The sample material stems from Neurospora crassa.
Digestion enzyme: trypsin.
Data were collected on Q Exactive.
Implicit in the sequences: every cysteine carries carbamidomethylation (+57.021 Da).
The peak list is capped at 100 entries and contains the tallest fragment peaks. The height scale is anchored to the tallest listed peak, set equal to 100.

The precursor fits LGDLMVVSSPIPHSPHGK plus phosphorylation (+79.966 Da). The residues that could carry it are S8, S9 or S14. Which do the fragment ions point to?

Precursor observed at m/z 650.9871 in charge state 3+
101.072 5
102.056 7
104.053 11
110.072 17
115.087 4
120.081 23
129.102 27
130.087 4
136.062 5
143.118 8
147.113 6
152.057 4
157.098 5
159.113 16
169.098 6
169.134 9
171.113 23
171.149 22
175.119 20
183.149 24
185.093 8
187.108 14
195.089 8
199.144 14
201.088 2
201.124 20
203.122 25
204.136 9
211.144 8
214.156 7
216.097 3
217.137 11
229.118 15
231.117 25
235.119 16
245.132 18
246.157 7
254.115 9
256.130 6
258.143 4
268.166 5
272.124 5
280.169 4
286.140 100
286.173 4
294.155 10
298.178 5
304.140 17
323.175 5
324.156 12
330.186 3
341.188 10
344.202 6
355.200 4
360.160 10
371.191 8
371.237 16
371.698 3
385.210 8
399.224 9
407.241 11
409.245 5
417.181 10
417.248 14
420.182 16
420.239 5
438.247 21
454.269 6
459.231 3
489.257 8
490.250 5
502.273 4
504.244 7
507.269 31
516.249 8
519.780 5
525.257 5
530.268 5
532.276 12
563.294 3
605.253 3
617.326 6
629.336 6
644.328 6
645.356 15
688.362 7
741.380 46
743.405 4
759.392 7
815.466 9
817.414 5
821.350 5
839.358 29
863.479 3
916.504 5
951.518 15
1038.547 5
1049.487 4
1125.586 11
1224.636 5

The modification is on S14: LGDLMVVSSPIPHS(ph)PHGK. The fragment evidence, y7(2+) at 420.182, y9(2+) at 525.257 and y7 at 839.358, agrees with S14 but not with S9. The signal assigned to y7(2+) at 420.182, y9(2+) at 525.257 and y7 at 839.358 is compatible with S14 and not with S8.

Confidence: 99%
Peak identities:
104.053 imm M
110.072 imm H
129.102 y1-18
130.087 y1-17
143.118 a2
147.113 y1
157.098 SP-28 internal
171.113 b2
171.149 VV-28 internal
183.149 PI-28 internal
185.093 SP internal
187.108 y2-17
195.089 HG internal
199.144 VV internal
201.124 DL-28 internal
203.122 MV-28 internal
204.136 y2
211.144 PI internal
217.137 LM-28 internal
229.118 DL internal
231.117 MV internal
235.119 PH internal
245.132 LM internal
254.115 SSP-18 internal
258.143 a3
272.124 SSP internal
286.140 b3
298.178 SPI internal
330.186 MVV internal
341.188 y3
344.202 LMV internal
360.160 DLM internal
371.191 y7-98(2+)
385.210 SSPI internal
399.224 b4
417.181 GDLM internal
420.182 y7(2+)
420.239 y4-18
438.247 y4
459.231 DLMV internal
502.273 a5
507.269 y5-98
516.249 y9-18(2+)
519.780 y10-98(2+)
525.257 y9(2+)
530.268 b5
563.294 y11-98(2+)
605.253 y5
629.336 b6
644.328 y6-98
741.380 y7-98
821.350 y7-18
839.358 y7
951.518 y9-98
1038.547 y10-98
1049.487 y9
1125.586 y11-98
1224.636 y12-98